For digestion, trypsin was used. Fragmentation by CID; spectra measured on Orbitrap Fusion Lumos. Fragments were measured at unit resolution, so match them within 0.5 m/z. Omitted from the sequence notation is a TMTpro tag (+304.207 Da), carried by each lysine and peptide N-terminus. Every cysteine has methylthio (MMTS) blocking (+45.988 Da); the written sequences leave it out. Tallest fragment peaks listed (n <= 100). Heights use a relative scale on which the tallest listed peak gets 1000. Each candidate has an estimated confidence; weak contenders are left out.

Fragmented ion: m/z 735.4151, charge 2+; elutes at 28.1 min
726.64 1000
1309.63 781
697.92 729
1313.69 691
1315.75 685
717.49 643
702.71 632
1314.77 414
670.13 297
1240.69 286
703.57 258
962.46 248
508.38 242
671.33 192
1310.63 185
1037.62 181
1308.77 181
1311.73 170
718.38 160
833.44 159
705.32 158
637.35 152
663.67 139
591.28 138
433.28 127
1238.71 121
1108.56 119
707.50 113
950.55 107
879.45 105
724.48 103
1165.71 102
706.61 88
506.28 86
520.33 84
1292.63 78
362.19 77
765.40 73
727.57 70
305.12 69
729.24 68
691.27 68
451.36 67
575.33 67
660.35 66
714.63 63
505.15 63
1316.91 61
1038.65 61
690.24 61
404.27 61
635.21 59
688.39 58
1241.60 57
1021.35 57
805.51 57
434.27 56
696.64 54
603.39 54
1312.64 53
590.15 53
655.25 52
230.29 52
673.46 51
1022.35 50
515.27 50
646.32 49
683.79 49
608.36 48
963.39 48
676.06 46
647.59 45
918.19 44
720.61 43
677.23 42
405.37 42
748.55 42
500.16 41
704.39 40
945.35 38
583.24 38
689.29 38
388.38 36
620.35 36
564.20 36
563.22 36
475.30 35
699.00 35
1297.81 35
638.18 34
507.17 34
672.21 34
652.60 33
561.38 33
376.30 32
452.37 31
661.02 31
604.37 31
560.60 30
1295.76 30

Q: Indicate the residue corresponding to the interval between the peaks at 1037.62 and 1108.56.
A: Spacing 70.94 -> alanine (A), residue mass 71.04.

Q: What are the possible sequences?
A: GASANQEKG 99%

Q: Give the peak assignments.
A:
ion	m/z
y2 +KG	508.38
y3 +E	637.35
y4 +Q	765.40
y5 +N	879.45
y6 +A	950.55
y7 +S	1037.62
y8 +A	1108.56
b1 +G	362.19
b2 +A	433.28
b3 +S	520.33
b4 +A	591.28
b5 +N	705.32
b6 +Q	833.44
b7 +E	962.46
b8^2+ +K	697.92
y3-NH3	620.35
b5-NH3	688.39
b7-NH3	945.35
p-H2O^2+	726.64
y3 iso1	638.18
b7 iso1	963.39
y7 iso1	1038.65

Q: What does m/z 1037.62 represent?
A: You are looking at y7 at m/z 1037.62, which corresponds to the last 7 residues (SANQEKG), charge 1+.

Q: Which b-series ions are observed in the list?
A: b1, b2, b3, b4, b5, b6, b7 and b8.

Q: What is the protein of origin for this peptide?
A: Protein AF-17 (MLLT6, P55198), residues 1085 to 1093.

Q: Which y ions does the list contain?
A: y2, y3, y4, y5, y6, y7 and y8.